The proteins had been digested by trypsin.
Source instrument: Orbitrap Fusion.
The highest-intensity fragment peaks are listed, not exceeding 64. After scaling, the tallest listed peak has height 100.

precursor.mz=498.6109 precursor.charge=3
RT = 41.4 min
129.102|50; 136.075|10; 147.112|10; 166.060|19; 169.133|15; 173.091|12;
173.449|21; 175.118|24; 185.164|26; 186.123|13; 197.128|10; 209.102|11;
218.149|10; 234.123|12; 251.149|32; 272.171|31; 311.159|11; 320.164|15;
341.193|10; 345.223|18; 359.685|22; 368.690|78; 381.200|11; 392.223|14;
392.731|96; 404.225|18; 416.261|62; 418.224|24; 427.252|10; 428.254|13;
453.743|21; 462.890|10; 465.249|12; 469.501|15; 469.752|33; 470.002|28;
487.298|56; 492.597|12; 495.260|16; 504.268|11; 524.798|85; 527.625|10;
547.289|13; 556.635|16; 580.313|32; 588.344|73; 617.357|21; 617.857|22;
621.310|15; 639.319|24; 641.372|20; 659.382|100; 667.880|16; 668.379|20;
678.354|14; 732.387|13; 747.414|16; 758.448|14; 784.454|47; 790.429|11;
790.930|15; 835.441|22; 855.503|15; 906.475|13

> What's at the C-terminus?
Residue: arginine (R).

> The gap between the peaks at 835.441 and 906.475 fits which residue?
Observed 71.034, residue mass 71.037, matched to alanine (A).

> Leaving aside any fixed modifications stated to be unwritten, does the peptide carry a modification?
No, nothing to report.

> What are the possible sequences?
KAHNTSPVATAALGR (prob. 0.99)

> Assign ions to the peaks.
169.133,PV-CO internal
173.091,AT internal
175.118,y1
197.128,PV internal
209.102,AH internal
311.159,b6-H2O++
320.164,b6++
345.223,y3
359.685,b7-H2O++
368.690,b7++
416.261,y4
418.224,b8++
428.254,y9++
453.743,b9++
487.298,y5
495.260,b10-H2O++
504.268,b10++
588.344,y6
621.310,b6-H2O
639.319,b6
641.372,y7-H2O
659.382,y7
747.414,parent++
758.448,y8
835.441,b8
855.503,y9
906.475,b9

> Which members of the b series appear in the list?
b6, b7, b8, b9 and b10.

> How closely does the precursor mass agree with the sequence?
The deviation from the calculated m/z of 498.6110 is -0.1 ppm.